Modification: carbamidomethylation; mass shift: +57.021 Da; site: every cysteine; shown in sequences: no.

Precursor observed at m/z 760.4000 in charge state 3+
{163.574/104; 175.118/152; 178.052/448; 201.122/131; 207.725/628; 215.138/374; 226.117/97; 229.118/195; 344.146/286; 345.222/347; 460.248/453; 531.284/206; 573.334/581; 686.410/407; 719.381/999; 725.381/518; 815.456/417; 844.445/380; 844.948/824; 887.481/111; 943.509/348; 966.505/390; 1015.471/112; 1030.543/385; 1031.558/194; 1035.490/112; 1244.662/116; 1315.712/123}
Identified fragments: 175.118 y_1, 345.222 y_3, 460.248 y_4, 573.334 y_5, 686.410 y_6, 815.456 y_7, 943.509 y_9, 1030.543 y_10, 1244.662 y_12, 1315.712 y_13, 229.118 b_2, 344.146 b_3, 1035.490 b_10, 201.122 a_2, 215.138 internal-TL
Rank 1: LDDIAADHIATLSGAEILDAVR (confidence 99%)
Modified residues: none; Elemental formula: C98H163N27O35; Monoisotopic mass: 2278.1805 Da; Mass error: -1.0 ppm; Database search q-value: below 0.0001; Organism: Amycolatopsis mediterranei; Neutral mass: 2278.178 Da

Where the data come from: Organism: Amycolatopsis mediterranei S699. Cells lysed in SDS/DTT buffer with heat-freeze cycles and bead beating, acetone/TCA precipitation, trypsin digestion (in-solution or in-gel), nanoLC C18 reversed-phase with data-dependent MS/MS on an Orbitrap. The sample: material: cells. Peptides were produced with trypsin as the protease. Measurements were performed with Q Exactive as the instrument.